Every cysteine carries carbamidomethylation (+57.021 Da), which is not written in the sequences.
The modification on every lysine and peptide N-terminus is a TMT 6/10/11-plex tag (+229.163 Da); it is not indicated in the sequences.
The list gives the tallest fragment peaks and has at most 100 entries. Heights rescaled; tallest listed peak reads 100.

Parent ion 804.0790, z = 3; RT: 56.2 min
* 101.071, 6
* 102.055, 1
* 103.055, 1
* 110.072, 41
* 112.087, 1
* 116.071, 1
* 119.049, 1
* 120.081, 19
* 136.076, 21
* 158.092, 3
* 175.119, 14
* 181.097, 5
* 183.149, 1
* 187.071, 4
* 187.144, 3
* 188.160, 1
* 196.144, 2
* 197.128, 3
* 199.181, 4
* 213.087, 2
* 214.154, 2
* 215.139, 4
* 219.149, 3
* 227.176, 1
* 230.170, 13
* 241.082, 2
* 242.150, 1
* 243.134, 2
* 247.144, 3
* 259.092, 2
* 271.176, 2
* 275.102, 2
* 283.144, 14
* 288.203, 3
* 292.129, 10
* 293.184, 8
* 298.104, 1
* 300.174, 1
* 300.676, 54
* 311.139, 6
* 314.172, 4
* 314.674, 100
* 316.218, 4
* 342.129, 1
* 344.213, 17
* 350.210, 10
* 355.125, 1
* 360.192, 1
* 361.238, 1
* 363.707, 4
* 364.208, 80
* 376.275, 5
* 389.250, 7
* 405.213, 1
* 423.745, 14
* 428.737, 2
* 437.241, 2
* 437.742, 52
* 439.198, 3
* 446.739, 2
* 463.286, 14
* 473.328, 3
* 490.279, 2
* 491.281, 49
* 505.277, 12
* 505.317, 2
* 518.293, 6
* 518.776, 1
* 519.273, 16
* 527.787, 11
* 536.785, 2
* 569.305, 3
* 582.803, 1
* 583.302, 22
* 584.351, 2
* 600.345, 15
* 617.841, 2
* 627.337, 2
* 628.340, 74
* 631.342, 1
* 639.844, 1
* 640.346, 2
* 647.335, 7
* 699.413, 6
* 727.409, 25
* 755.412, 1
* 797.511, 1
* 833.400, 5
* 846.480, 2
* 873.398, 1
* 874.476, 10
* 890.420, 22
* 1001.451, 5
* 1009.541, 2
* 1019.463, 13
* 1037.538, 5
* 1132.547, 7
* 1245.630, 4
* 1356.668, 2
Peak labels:
175.119 → y1 +R
288.203 → y2 +L
389.250 → y3 +T
518.293 → y4 +E
647.335 → y5 +E
833.400 → y7 +GE
890.420 → y8 +G
1019.463 → y9 +E
1132.547 → y10 +L
1245.630 → y11 +L
344.213 → b1 +N
491.281 → b2 +F
628.340 → b3 +H
314.674 → b3++
727.409 → b4 +V
364.208 → b4++
874.476 → b5 +F
437.742 → b5++
1037.538 → b6 +Y
519.273 → b6++
583.302 → b7++ +Q
639.844 → b8++ +L
158.092 → y1-NH3
271.176 → y2-NH3
873.398 → y8-NH3
1001.451 → y9-H2O
1356.668 → y12-NH3
428.737 → b5-H2O++
316.218 → a1
463.286 → a2
600.345 → a3
699.413 → a4
846.480 → a5
1009.541 → a6
187.071 → EG internal
187.144 → TL-CO internal
197.128 → TL-H2O internal
199.181 → LL-CO internal
214.154 → QL-CO internal
215.139 → TL internal
219.149 → VF-CO internal
227.176 → LL internal
241.082 → EE-H2O internal
242.150 → QL internal
243.134 → LE internal
247.144 → VF internal
259.092 → EE internal
283.144 → FY-CO internal
292.129 → YQ internal
311.139 → FY internal
405.213 → YQL internal
439.198 → FYQ internal
101.071 → imm. Q
102.055 → imm. E
110.072 → imm. H
112.087 → imm. R-NH3
120.081 → imm. F
136.076 → imm. Y
230.170 → cleaved tag
640.346 → b8++ M+1
Peptide: NFHVFYQLLEGGEEETLR
ID confidence: 99%
Mods: only the fixed ones; Chemical formula: C107[13C]4H165N26[15N]O33; Error: -0.7 ppm; Share of listed intensity explained: 82%; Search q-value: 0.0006; Protein match: Unconventional myosin-Ic (Myo1c, Q9WTI7); Location: 236-253; Precursor neutral mass: 2409.215 Da; Order not shown by the fragments: G12-E13

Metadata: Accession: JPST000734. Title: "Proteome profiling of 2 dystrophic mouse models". The analysed material came from Mus musculus. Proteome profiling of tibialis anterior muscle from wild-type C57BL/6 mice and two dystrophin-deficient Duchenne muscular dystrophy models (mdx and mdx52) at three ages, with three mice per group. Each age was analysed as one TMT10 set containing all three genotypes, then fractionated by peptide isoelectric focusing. Sample details: strain: C57BL/6 background; material: tibialis anterior muscle; health: mixed: healthy and Duchenne muscular dystrophy models; multiplexed genotypes: wild type, mdx, mdx52 (3 mice each); fraction: IEF fraction 58. Digestion: trypsin. The spectra come from Q Exactive, and fragmentation was by HCD.